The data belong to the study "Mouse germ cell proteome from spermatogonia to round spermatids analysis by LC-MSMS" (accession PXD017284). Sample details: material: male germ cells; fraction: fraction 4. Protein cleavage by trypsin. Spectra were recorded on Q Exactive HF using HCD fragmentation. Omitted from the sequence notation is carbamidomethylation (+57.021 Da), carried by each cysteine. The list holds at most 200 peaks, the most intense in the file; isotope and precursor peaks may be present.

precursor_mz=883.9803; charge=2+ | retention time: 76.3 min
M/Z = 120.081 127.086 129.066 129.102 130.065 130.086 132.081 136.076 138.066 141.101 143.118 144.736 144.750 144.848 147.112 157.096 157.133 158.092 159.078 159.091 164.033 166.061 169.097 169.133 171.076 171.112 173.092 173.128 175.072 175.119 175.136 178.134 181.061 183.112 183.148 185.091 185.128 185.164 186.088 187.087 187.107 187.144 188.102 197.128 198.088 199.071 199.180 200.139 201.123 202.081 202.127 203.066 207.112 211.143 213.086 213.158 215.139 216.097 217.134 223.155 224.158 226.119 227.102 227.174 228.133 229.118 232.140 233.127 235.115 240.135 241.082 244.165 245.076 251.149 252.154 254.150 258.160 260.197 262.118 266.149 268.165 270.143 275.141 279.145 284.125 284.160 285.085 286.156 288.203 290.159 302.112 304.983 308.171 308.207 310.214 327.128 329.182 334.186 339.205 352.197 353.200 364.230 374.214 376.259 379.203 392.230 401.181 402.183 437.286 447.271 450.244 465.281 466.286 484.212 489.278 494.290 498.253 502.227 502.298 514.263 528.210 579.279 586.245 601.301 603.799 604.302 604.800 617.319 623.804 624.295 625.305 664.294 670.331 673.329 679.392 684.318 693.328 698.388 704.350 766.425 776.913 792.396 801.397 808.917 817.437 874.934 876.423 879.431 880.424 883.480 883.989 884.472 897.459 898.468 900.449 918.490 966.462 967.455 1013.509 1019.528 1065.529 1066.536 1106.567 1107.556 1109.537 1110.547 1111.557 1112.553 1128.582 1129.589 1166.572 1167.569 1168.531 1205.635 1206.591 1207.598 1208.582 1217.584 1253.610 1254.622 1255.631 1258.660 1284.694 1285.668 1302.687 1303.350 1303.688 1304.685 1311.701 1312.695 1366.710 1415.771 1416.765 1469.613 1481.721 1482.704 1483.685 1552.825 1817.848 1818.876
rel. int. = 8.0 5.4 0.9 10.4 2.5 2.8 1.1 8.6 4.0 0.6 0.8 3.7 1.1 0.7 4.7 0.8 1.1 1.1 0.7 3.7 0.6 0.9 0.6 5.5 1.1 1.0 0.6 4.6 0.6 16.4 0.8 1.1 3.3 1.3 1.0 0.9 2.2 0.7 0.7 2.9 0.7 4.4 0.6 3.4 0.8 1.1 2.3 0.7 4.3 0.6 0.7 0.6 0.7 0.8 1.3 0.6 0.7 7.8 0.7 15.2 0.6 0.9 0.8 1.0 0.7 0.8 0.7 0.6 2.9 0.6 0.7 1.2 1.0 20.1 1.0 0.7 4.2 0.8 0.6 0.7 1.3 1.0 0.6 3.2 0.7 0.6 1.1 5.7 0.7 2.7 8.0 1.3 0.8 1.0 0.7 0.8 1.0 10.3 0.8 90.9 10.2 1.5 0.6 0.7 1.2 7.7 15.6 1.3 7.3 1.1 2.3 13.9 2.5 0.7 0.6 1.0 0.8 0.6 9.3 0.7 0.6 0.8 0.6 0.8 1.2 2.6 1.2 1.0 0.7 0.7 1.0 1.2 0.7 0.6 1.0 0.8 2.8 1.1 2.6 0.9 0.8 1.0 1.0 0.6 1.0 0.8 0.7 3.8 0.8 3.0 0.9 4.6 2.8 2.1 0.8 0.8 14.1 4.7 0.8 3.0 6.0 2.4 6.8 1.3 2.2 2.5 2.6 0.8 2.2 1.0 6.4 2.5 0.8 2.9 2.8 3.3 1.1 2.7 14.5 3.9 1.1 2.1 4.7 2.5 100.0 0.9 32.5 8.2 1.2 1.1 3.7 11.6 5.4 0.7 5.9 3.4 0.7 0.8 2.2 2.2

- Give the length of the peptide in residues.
  Its length is 16 residues.

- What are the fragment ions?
  175.12 is y1+; 502.30 is y4+; 617.32 is y5+; 704.35 is y6+; 817.44 is y7+; 918.49 is y8+; 1019.53 is y9+; 1106.57 is y10+; 1205.64 is y11+; 1302.69 is y12+; 1415.77 is y13+; 1552.83 is y14+; 776.91 is y14++; 215.14 is b2+; 352.20 is b3+; 465.28 is b4+; 158.09 is y1-NH3+; 1285.67 is y12-NH3+; 197.13 is b2-H2O+; 334.19 is b3-H2O+; 447.27 is b4-H2O+; 187.14 is a2+; 437.29 is a4+; 883.99 is p++; 169.10 is internal-VS-H2O; 173.13 is internal-LS-CO; 175.07 is internal-SD-CO; 183.11 is internal-LS-H2O; 183.15 is internal-LP-CO; 185.16 is internal-VL-CO; 187.11 is internal-VS; 201.12 is internal-LS; 203.07 is internal-SD; 211.14 is internal-LP; 213.16 is internal-VL; 223.16 is internal-LH-CO; 229.12 is internal-LD; 251.15 is internal-LH; 266.15 is internal-PVS-H2O; 284.16 is internal-PVS; 310.21 is internal-LPV; 364.23 is internal-LHL; 202.13 is internal-LS iso1; 224.16 is internal-LH-CO iso1; 252.15 is internal-LH iso1; 353.20 is b3+ iso1; 466.29 is b4+ iso1; 1303.69 is y12+ iso1; 1304.69 is y12+ iso2; 1416.77 is y13+ iso1

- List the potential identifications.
  TLHLPVSTTLSDVLDR - high, 99%

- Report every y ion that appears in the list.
  y1, y4, y5, y6, y7, y8, y9, y10, y11, y12, y13 and y14.

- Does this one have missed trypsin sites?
  No.